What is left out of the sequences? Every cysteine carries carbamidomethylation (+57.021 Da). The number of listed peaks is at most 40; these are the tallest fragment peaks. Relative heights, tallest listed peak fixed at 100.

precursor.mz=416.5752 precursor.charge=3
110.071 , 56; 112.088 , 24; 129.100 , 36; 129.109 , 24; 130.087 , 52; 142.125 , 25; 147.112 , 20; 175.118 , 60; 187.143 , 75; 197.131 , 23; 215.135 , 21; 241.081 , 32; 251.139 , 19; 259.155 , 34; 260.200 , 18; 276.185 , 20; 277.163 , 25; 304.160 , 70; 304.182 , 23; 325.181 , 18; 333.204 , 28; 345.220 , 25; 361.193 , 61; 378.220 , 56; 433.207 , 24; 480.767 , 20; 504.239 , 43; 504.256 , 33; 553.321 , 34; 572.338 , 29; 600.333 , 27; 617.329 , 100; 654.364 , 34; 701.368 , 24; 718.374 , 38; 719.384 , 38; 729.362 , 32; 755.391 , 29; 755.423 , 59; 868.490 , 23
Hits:
* RFGKEEQIIK, probability 75%
Ions assigned:
112.088 → immonium R-NH3
130.087 → y1-NH3
147.112 → y1
187.143 → y3 2+
260.200 → y2
276.185 → a2
304.182 → b2
333.204 → a3
361.193 → b3
600.333 → b5-H2O
729.362 → b6-H2O

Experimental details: Derived from Mus musculus. The digesting enzyme was trypsin. These spectra were measured on TripleTOF 5600.